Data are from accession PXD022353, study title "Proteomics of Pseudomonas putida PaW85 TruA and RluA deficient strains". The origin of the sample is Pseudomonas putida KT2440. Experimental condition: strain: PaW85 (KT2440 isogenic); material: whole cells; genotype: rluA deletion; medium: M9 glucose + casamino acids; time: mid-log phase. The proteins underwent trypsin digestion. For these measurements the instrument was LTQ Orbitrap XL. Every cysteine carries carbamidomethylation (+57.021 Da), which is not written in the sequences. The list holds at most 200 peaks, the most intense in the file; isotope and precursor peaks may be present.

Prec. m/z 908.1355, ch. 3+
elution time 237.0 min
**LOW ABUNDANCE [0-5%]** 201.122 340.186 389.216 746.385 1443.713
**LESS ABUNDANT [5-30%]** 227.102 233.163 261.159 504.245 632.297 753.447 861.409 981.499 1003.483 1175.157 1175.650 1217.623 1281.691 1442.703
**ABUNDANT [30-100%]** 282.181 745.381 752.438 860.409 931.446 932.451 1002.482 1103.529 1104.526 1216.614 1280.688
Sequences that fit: {"LSVFDSILKYNPELTAADLQDVDR": 0.90}
Mods: none
Calculated mass: 2721.3861 Da
Error: -0.5 ppm
Share of listed intensity explained: 83%
Bond coverage: 11 of 23
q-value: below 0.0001
Protein: Lysine--tRNA ligase (lysS, Q88MS3)
Position in protein: 322-345
Species: Pseudomonas putida
Neutral mass: 2721.385 Da
Stretches of unproven order: L1-S2, V3-N11, P12-E13, V22-R24
Assignments: 931.446 (y8) | 1103.529 (y10) | 860.409 (y7) | 745.381 (y6) | 1002.482 (y9) | 282.181 (b3-18) | 932.451 (y8 13C) | 1280.688 (b11) | 1216.614 (y11) | 1104.526 (y10 13C) | 632.297 (y5) | 227.102 (int(PE)) | 1003.483 (y9 13C) | 1442.703 (y13) | 1281.691 (b11 13C) | 861.409 (y7 13C) | 1217.623 (y11 13C) | 504.245 (y4) | 201.122 (b2) | 746.385 (y6 13C) | 1443.713 (y13 13C) | 340.186 (int(PEL)) | 389.216 (y3)